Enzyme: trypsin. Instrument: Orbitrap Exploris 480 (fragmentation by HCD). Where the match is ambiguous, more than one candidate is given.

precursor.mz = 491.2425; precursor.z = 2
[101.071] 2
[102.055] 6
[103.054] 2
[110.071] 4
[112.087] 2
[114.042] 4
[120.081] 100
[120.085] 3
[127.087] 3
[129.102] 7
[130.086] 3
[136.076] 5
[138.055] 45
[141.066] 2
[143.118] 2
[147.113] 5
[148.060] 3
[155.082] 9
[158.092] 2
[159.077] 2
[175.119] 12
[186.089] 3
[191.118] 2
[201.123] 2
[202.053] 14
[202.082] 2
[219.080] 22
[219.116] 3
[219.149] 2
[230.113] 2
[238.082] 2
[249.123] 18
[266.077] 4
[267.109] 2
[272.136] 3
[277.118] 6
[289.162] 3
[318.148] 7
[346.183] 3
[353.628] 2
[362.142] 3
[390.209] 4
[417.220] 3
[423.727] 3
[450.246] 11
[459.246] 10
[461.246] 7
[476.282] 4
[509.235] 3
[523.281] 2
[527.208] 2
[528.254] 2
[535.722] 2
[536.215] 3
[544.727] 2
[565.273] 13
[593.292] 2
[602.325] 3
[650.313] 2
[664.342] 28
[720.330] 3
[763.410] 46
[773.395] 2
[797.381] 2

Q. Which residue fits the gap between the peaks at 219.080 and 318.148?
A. The interval measures 99.068 and matches valine (V), residue mass 99.068.

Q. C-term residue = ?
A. R = arginine.

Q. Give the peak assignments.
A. 175.119 (y1); 450.246 (y3); 565.273 (y4); 664.342 (y5); 763.410 (y6); 219.080 (b2); 318.148 (b3); 417.220 (b4); 158.092 (y1-NH3); 155.082 (b2-CH4SO); 459.246 (precursor-CH4SO++); 101.071 (imm Q); 112.087 (imm R-NH3); 120.081 (imm F)

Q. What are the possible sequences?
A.
1. AM[Oxidation]VVDQFR: 0.98

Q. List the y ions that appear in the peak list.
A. y1, y3, y4, y5 and y6.

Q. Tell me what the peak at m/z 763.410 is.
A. The signal at m/z 763.410 is annotated y6: the last 6 residues (VVDQFR), charge 1+.